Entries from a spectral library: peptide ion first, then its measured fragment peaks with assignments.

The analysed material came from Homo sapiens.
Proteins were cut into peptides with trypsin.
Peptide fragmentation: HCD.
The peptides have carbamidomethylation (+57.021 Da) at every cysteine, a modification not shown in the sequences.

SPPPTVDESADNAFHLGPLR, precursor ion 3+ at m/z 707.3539
    110.071[13.30%] "imm H"
    120.081[14.50%] "imm F"
    136.076[53.27%]
    147.113[6.53%]
    157.097[77.52%] "a2"
    158.092[11.59%] "y1-17"
    171.113[5.62%] "internal-LG"
    173.128[11.42%] "internal-TV-28"
    175.119[95.96%] "y1"
    181.097[5.89%] "internal-PT-18"
    185.092[38.73%] "b2"
    185.165[12.34%]
    195.088[7.39%]
    195.113[6.15%] "internal-PP"
    199.107[6.64%] "internal-PT"
    201.123[6.10%] "internal-TV"
    206.092[6.35%]
    213.160[8.31%]
    223.082[5.72%]
    249.159[6.54%]
    264.134[5.97%] "b3-18"
    277.155[7.50%]
    278.150[6.03%] "internal-PPT-18"
    280.165[6.91%]
    282.145[8.12%] "b3"
    296.160[12.57%] "internal-PPT"
    299.139[7.78%]
    321.156[100.00%]
    338.182[7.67%]
    342.183[5.67%]
    346.714[8.63%] "y6^2"
    370.179[44.05%]
    413.203[10.47%] "internal-PTVD"
    434.240[17.88%]
    442.277[32.98%] "y4"
    451.264[5.84%]
    510.256[8.73%] "internal-PPTVD"
    533.244[6.21%]
    555.361[24.77%] "y5"
    645.990[20.58%] "y18^3"
    663.383[7.70%]
    665.333[7.63%]
    689.347[9.73%]
    692.420[30.36%] "y6"
    766.354[5.90%]
    771.371[7.17%] "y14^2"
    820.904[7.50%] "y15^2"
    839.490[15.75%] "y7"
    847.907[5.81%]
    871.422[5.63%] "y16^2"
    874.418[6.68%]
    910.525[8.73%] "y8"
    912.396[8.01%]
    919.954[12.41%] "y17^2"
    959.973[6.27%] "y18-17^2"
    968.481[50.05%] "y18^2"
    1024.570[11.84%] "y9"
    1139.587[6.03%] "y10"
    1210.636[10.07%] "y11"
    1237.629[6.16%]
    1297.664[16.39%] "y12"
    1426.709[7.02%] "y13"
    1541.730[13.63%] "y14"
    1741.826[5.45%]
How sure: 99%

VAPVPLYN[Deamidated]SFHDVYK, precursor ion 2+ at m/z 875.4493
    115.087[2.43%]
    120.081[8.93%] "imm F"
    129.103[7.08%] "y1-18"
    130.087[2.14%] "y1-17"
    136.076[6.24%] "imm Y"
    143.118[10.30%] "a2"
    147.114[6.99%] "y1"
    169.097[6.20%] "internal-AP"
    169.134[100.00%] "internal-PV-28"
    171.113[17.10%] "b2"
    183.150[28.56%] "internal-PL-28"
    197.129[48.68%] "internal-PV"
    211.144[27.39%] "internal-PL"
    225.160[2.46%]
    240.172[3.41%] "a3"
    268.166[80.37%] "b3"
    272.173[2.46%]
    294.181[6.51%] "internal-PVP"
    310.177[9.68%] "y2"
    312.553[1.73%]
    339.239[15.89%] "a4"
    367.234[15.97%] "b4"
    374.208[11.19%] "internal-PLY"
    387.423[2.00%]
    409.244[6.49%] "y3"
    489.235[8.48%] "internal-PLYN[Deamidated]"
    524.266[6.24%] "y4"
    577.369[2.97%] "b6"
    586.268[3.07%]
    587.262[3.56%] "y9^2"
    599.758[1.86%]
    644.310[2.35%] "y5-17"
    661.334[7.26%] "y5"
    692.332[53.47%] "y11^2"
    692.713[2.58%]
    790.389[7.74%] "y13^2"
    808.409[4.77%] "y6"
    809.400[3.05%]
    860.391[2.73%]
    863.110[2.06%]
    864.350[2.82%]
    895.430[30.59%] "y7"
    975.421[6.77%]
    992.454[1.98%] "y8-18"
    1006.459[1.96%]
    1010.464[28.10%] "y8"
    1010.772[1.99%]
    1027.405[2.20%]
    1074.489[11.18%]
    1155.536[2.67%]
    1173.527[35.47%] "y9"
    1175.517[6.17%]
    1237.534[7.02%]
    1238.558[6.98%]
    1286.607[6.61%] "y10"
    1287.592[9.01%]
    1294.334[2.28%]
    1364.633[2.32%]
    1365.651[6.59%] "y11-18"
    1366.635[9.16%] "y11-17"
    1383.662[96.63%] "y11"
    1386.632[2.66%]
    1482.706[2.90%] "y12"
    1578.228[2.34%]
How sure: 99%

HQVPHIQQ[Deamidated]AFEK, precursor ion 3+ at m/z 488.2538
    110.072[100.00%] "imm H"
    120.081[21.07%] "imm F"
    129.103[27.69%] "y1-18"
    130.087[25.61%] "y1-17"
    147.113[28.81%] "y1"
    155.093[11.05%]
    175.120[8.25%]
    200.140[9.84%]
    235.120[10.58%] "internal-PH"
    240.135[8.06%]
    242.149[5.09%] "internal-IQ"
    249.099[7.70%] "b2-17"
    258.110[6.08%] "internal-QQ[Deamidated]"
    258.146[14.82%] "y2-18"
    266.125[23.58%] "b2"
    272.971[8.39%]
    274.187[4.85%]
    276.156[8.39%] "y2"
    277.118[5.58%] "internal-FE"
    286.159[39.06%]
    300.157[58.64%] "b5^2"
    329.145[6.67%] "internal-QQ[Deamidated]A"
    330.154[5.33%]
    347.184[13.13%] "b3-18"
    356.699[8.75%] "b6^2"
    357.175[8.52%]
    357.246[7.37%]
    357.669[4.82%]
    365.193[31.52%] "b3"
    420.728[23.16%] "b7^2"
    423.225[8.07%] "y3"
    439.210[4.80%]
    462.246[9.20%] "b4"
    464.957[6.27%]
    476.575[5.57%]
    476.906[6.26%]
    484.268[8.40%]
    484.518[15.86%]
    484.760[10.61%]
    485.251[36.35%] "b8^2"
    494.261[14.21%] "y4"
    501.257[12.76%] "y8^2"
    520.279[6.23%]
    520.769[62.84%] "b9^2"
    538.225[7.73%]
    549.786[22.55%] "y9^2"
    580.307[9.78%]
    582.397[12.78%]
    593.290[7.99%]
    594.300[13.83%] "b10^2"
    599.308[41.87%] "b5"
    605.283[4.96%]
    611.359[21.68%]
    623.307[16.19%] "y5"
    654.346[5.69%] "y11-18^2"
    654.836[9.75%] "y11-17^2"
    658.829[9.75%] "b11^2"
    712.388[9.34%] "b6"
    733.354[10.77%] "y6-18"
    734.340[18.57%] "y6-17"
    751.365[24.82%] "y6"
    864.448[24.87%] "y7"
    869.554[5.82%]
    1098.575[8.62%]
How sure: 99%